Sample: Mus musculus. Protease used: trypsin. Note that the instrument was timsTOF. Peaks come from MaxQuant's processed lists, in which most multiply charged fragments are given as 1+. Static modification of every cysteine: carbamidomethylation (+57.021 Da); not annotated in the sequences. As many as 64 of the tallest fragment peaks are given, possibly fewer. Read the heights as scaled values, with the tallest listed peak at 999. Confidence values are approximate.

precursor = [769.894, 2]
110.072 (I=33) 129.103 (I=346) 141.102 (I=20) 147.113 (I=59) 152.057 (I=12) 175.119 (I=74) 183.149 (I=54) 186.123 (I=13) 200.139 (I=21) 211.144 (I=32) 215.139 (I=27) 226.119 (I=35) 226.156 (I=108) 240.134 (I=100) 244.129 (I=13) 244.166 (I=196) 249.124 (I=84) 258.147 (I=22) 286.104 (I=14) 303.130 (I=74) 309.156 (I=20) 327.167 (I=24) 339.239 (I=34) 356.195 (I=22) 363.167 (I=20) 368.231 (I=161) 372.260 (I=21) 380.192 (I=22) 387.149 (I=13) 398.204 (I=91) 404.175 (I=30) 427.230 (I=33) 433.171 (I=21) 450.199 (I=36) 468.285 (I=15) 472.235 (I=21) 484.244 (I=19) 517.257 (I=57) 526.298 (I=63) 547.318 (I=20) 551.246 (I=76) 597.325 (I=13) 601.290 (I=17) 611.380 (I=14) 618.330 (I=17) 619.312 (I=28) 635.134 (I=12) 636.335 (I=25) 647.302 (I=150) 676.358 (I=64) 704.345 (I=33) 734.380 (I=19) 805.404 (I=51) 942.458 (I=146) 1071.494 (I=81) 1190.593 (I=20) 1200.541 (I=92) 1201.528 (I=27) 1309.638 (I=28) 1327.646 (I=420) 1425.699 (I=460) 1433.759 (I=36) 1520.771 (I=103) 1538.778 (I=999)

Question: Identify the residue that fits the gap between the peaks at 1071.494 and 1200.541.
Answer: The two peaks differ by 129.047; this matches glutamate (E), residue mass 129.043.

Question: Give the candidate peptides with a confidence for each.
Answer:
1. LPKEEHEETSAIR (99%)

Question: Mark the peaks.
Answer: 110.072 -> imm. H, 175.119 -> y1, 183.149 -> a2, 211.144 -> b2, 339.239 -> b3, 468.285 -> b4, 547.318 -> y5, 597.325 -> b5, 676.358 -> y6, 704.345 -> y12-H2O++, 734.380 -> b6, 805.404 -> y7, 942.458 -> y8, 1071.494 -> y9, 1200.541 -> y10, 1425.699 -> y12, 1538.778 -> p

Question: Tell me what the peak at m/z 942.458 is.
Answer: Peak m/z 942.458 -> y8: the last 8 residues (HEETSAIR), charge 1+.

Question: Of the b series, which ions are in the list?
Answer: b2, b3, b4, b5 and b6.